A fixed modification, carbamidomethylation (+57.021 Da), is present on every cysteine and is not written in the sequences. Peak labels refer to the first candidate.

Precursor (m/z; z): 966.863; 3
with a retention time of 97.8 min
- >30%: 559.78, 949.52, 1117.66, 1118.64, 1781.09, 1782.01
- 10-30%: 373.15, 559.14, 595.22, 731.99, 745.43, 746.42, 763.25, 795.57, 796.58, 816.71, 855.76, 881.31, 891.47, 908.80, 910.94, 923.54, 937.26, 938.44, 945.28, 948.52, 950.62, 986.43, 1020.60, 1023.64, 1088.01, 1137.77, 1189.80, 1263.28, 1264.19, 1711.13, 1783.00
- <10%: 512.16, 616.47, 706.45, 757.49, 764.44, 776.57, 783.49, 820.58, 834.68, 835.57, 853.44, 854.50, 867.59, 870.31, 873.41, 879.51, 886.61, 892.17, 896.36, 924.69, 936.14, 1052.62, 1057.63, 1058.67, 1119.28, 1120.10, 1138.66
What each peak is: y3 +PEK (373.15) | y8 (923.54) | y9 +P (1020.60) | y10 +P (1117.66) | y10^2 (559.78) | y16^2 (881.31) | y17^2 +D (938.44) | y19^2 +LD (1052.62) | y20^2 +A (1088.01) | b8 (795.57) | b9 +L (908.80) | b10 +D (1023.64) | b16 (1711.13) | b17^2 +A (891.47) | b7-H2O (706.45) | y8 M+1 (924.69) | y10 M+1 (1118.64)
Top candidate: LVLATLLALDDPNFDVAPPPEPQVPEK
Reliability: fairly confident
Modified residues: none | Elemental formula: C134H212N30O41 | Calculated mass: 2897.5426 Da | Intensity explained: 40% | Bonds covered: 10 of 26 | Source protein: TolC family protein (HNV28_30000, A0A7Y4ING5) | Residues whose order the peaks leave open: L1-L7, P12-V16, P20-V24, P25-K27

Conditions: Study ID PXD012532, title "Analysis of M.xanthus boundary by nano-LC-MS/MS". The sample derives from Myxococcus xanthus DK 1622. Sample conditions: strain: DK1622; material: colony cells from interaction zone; medium: CTT agar (1.5%); pairing: wild type with wild type (non-boundary); genotype: wild type. Enzymatic digestion was performed using trypsin. MS instrument: LTQ Orbitrap Velos | fragmentation: CID. Fragment masses are of low resolution, good to about 0.5 m/z.